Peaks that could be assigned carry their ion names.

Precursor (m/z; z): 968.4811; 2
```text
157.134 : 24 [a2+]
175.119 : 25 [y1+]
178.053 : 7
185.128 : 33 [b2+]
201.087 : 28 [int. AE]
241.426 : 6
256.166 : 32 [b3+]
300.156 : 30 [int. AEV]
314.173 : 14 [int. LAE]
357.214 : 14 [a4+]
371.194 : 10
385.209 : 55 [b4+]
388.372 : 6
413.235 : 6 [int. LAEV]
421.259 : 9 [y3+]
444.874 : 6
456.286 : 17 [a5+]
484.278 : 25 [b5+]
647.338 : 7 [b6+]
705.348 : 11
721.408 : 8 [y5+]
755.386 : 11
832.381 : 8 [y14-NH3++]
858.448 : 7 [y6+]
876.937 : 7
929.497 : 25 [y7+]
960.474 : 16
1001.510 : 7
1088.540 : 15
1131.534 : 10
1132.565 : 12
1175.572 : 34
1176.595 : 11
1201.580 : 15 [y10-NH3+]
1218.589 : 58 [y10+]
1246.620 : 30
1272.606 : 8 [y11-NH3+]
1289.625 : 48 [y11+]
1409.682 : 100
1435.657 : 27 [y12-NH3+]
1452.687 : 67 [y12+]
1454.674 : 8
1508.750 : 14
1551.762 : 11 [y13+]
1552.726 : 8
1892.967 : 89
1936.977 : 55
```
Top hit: ALAEVYASSDAHEK(carb)FVR
Chance of being right: 90%
Other candidates: nothing close
Elemental formula: C85H130N24O28 | Calculated monoisotopic mass: 1934.9486 Da | Precursor error: -0.5 ppm | Share of listed intensity explained: 56%

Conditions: Sample organism: Enterobacter cloacae. Protease used: trypsin. Analysis was carried out on Q Exactive Plus. Fragment peaks have been charge-reduced to 1+ wherever their charge could be determined.